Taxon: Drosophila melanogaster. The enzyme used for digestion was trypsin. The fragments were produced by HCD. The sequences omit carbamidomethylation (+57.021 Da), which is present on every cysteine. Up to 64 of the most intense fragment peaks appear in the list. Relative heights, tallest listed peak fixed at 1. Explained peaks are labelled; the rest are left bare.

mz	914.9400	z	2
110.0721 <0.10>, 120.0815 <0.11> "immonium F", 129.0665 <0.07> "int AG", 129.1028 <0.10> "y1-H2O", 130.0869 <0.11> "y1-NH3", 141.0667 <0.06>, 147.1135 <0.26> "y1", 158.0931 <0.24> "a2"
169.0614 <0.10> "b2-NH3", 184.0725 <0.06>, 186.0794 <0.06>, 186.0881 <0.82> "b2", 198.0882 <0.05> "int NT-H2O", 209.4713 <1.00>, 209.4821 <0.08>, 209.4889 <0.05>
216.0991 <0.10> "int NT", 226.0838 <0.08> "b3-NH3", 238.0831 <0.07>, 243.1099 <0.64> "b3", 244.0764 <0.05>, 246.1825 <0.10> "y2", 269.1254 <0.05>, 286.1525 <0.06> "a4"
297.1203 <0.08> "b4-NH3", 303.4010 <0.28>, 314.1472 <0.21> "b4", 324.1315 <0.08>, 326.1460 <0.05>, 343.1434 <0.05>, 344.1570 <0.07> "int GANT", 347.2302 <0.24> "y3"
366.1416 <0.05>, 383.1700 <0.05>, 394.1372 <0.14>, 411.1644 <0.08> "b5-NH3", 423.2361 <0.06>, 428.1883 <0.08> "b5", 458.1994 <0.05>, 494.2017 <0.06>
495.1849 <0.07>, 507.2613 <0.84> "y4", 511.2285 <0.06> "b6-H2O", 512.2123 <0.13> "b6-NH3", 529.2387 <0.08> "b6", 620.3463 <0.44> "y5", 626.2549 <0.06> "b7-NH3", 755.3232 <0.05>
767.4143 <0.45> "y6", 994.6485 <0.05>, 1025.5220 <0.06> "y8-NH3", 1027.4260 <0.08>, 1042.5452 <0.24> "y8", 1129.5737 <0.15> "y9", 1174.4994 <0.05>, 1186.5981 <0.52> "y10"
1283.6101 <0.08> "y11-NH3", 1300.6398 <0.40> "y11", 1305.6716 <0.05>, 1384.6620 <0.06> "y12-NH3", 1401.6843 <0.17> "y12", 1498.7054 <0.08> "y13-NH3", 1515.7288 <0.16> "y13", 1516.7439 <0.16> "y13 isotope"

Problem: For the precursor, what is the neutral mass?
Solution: Mass (neutral) 1827.865 Da, computed as (m/z − 1.00728) × 2.

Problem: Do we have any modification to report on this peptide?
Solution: The answer is no.

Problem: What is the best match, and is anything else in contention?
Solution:
1. NAGANTNGSQFFICTVK, almost certain, 99%

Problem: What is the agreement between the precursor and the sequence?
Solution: Calculated m/z 914.9360 implies an error of +4.4 ppm.

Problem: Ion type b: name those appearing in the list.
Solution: b2, b3, b4, b5 and b6.

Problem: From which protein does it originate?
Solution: Peptidyl-prolyl cis-trans isomerase (Cyp1, P25007), residues 165 to 181 (not unique: other genes encoding it, 1).

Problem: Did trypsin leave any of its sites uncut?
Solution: It has none.